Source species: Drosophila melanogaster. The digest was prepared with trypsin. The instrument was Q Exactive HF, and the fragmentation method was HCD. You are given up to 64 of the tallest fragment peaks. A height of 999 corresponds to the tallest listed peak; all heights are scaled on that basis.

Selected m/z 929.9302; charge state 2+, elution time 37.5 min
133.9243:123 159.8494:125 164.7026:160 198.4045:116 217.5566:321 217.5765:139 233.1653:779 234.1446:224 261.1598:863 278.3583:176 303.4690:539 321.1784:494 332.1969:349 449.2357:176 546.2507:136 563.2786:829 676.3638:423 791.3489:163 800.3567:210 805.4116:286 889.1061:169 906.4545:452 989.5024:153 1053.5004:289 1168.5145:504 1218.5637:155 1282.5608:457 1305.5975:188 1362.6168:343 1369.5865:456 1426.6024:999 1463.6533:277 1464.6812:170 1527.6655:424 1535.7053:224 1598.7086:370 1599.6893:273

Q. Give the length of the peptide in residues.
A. 17 residues long.

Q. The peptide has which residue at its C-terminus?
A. K, lysine.

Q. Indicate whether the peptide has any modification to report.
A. Yes, it carries oxidation on M9.

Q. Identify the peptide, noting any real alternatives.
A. LFATGSNDM[+15.9949]TELNQSSK
Estimated probability: 99%

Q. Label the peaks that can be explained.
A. {"y13": 1426.6024, "b2": 261.1598, "y5": 563.2786, "a2": 233.1653, "y10": 1168.5145, "y3": 321.1784, "y11": 1282.5608, "y12": 1369.5865, "y8": 906.4545, "y14": 1527.6655, "y6": 676.3638, "y15": 1598.7086, "b3": 332.1969, "y13-CH4SO": 1362.6168, "y9": 1053.5004, "y7": 805.4116, "y14-CH4SO": 1463.6533, "y2": 234.1446, "y12-CH4SO": 1305.5975, "y4": 449.2357, "y15-NH3++": 791.3489, "y11-CH4SO": 1218.5637, "y5-NH3": 546.2507}

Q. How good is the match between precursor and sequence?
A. +2.4 ppm, based on a calculated m/z of 929.9280.